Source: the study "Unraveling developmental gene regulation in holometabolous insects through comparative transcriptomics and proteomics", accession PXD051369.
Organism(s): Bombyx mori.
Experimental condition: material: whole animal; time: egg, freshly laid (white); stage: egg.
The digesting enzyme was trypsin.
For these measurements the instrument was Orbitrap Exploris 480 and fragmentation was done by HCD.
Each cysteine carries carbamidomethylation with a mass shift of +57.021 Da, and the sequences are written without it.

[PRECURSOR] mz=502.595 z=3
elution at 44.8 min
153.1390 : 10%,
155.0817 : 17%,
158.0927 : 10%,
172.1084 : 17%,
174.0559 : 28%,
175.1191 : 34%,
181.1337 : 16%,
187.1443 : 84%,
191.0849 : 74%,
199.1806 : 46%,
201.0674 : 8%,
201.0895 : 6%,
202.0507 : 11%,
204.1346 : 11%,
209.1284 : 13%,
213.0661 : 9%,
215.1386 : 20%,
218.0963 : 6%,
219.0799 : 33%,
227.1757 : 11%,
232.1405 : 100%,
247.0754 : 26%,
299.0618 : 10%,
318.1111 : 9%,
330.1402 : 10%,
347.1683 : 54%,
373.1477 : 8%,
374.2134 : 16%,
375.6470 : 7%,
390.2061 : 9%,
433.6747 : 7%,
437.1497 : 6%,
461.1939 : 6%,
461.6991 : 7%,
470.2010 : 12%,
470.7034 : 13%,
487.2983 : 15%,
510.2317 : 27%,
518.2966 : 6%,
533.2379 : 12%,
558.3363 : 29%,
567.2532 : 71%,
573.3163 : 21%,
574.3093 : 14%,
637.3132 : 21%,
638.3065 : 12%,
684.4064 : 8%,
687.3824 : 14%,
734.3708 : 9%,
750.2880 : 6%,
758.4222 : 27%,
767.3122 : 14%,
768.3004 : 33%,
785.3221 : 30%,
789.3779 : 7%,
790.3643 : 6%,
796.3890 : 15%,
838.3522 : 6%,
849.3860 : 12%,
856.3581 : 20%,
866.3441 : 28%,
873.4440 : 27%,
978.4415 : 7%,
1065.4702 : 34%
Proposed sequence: IITLSEDSEKNEK (confidence 90%)
Modifications: none
Elemental formula: C63H108N16O26
Calculated mass: 1504.7621 Da
Explained intensity: 10%
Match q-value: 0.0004
Taxon: Bombyx mori
Measured neutral mass: 1504.763 Da
Order not shown by the fragments: T3-L4, S8-E9, K10-K13
Peaks accounted for: 518.2966 y4, 734.3708 y6, 849.3860 y7, 978.4415 y8, 1065.4702 y9, 533.2379 y9^2, 227.1757 b2, 199.1806 a2
Looks chimeric with: MDAEAIAQR (2+, m/z 502.75): 175.1191 y1, 247.0754 b2, 318.1111 b3, 374.2134 y3, 487.2983 y4, 558.3363 y5, 687.3824 y6, 873.4440 y8